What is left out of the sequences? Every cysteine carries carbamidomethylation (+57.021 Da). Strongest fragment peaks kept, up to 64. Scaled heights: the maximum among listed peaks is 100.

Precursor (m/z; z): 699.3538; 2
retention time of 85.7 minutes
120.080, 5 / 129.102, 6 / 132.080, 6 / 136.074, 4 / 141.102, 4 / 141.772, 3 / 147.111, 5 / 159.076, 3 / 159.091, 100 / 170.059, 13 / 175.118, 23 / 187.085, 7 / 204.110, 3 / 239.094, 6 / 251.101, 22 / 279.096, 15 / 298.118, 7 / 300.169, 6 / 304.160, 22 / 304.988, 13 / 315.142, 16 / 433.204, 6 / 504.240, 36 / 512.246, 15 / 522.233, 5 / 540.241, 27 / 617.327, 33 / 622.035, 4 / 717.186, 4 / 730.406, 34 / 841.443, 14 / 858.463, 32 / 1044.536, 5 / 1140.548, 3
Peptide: [-17.0265]-QELWQLLAEER
How sure: almost certain, 99%
Molecular formula: C63H96N16O20
Precursor mass error: -4.0 ppm
Matched intensity: 74%
Backbone bonds with an ion: 8 of 10
Stretches of unproven order: Q1-L3
Fragment ions: y1 +R = 175.118, y2 +E = 304.160, y3 +E = 433.204, y4 +A = 504.240, y5 +L = 617.327, y6 +L = 730.406, y7 +Q = 858.463, y8 +W = 1044.536, b4 = 540.241, y7-NH3 = 841.443, b4-H2O = 522.233, a4 = 512.246, internal LW = 300.169, internal WQ = 315.142, imm(W) = 159.091

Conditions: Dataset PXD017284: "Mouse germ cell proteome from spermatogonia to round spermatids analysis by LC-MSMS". Species of origin: Mus musculus. Experimental condition: material: male germ cells; fraction: fraction 2. Digestion was done with trypsin. How were the spectra acquired? On Q Exactive HF, using HCD.